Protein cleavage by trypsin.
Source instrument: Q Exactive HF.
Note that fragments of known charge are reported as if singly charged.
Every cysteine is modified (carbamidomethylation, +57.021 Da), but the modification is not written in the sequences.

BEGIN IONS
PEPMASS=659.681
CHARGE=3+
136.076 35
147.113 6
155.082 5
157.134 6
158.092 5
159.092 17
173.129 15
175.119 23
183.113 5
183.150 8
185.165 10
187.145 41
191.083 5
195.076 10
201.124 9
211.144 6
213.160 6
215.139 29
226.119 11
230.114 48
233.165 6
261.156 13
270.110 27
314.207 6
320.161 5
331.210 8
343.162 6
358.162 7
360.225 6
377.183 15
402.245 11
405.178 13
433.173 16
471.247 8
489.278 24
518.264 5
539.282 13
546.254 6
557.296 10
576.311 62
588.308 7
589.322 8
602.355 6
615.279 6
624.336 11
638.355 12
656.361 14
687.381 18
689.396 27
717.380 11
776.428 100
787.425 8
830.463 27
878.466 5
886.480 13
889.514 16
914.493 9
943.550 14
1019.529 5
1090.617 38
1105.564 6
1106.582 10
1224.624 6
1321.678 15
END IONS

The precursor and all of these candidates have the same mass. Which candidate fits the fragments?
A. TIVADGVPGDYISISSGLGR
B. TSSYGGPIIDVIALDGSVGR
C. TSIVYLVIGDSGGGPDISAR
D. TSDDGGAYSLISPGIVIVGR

A fits best. Count of matched b and y ions: 13 for A, 2 for B, 1 for C and 2 for D.

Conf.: confident
Annotation: 136.076 = immonium Y, 155.082 = internal PG, 158.092 = y1-NH3, 173.129 = internal IS-CO, 175.119 = y1, 183.113 = internal IS-H2O, 185.165 = internal IV-CO, 187.145 = a2, 201.124 = internal IS, 213.160 = internal IV, 215.139 = b2, 270.110 = internal PGD, 314.207 = b3, 343.162 = internal VADG, 402.245 = y4, 433.173 = internal PGDY, 489.278 = y5, 539.282 = b6-H2O, 546.254 = internal PGDYI, 557.296 = b6, 576.311 = y6, 588.308 = y18³⁺, 638.355 = b7-H2O, 656.361 = b7, 689.396 = y7, 776.428 = y8, 889.514 = y9, 1224.624 = y12, 1321.678 = y13